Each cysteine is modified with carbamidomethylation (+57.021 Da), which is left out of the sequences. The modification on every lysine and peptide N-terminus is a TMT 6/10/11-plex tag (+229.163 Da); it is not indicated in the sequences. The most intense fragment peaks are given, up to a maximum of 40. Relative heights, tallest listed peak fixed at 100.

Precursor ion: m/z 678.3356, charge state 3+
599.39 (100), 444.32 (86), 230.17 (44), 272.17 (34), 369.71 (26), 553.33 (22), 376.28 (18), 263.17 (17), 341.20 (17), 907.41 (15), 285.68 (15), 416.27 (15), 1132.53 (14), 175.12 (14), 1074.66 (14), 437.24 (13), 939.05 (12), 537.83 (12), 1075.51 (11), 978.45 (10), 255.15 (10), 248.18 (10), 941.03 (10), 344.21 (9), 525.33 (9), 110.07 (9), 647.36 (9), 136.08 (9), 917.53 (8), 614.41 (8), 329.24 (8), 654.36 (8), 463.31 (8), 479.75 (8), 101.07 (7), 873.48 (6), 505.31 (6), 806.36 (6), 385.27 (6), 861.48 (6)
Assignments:
mz,ion
175.12,y1 +R
272.17,y2 +P
806.36,y6
907.41,y7 +T
978.45,y8 +A
1075.51,y9 +P
1132.53,y10 +G
329.24,b1 +V
416.27,b2 +S
553.33,b3 +H
341.20,b4^2 +Q
369.71,b5^2 +G
479.75,b7^2 +YG
255.15,y2-NH3
525.33,a3
101.07,immonium Q
110.07,immonium H
136.08,immonium Y
230.17,whole tag
Peptide: VSHQGYGPATEFEEPR [very strong, 99%]
Chemical formula: C87[13C]4H134N23[15N]O29 | Calculated mass: 2031.9853 Da | Intensity explained: 43% | Organism: Rattus norvegicus

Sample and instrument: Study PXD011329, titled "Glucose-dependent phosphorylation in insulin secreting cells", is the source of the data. Sample species: Rattus norvegicus. The sample: strain: INS-1E; material: cell lysate; medium: Krebs-Ringer bicarbonate HEPES buffer; multiplexed conditions: high glucose 16.7 mM and low glucose 2.5 mM at 5, 30 and 60 min. Protein cleavage by trypsin. Spectra from LTQ Orbitrap Elite.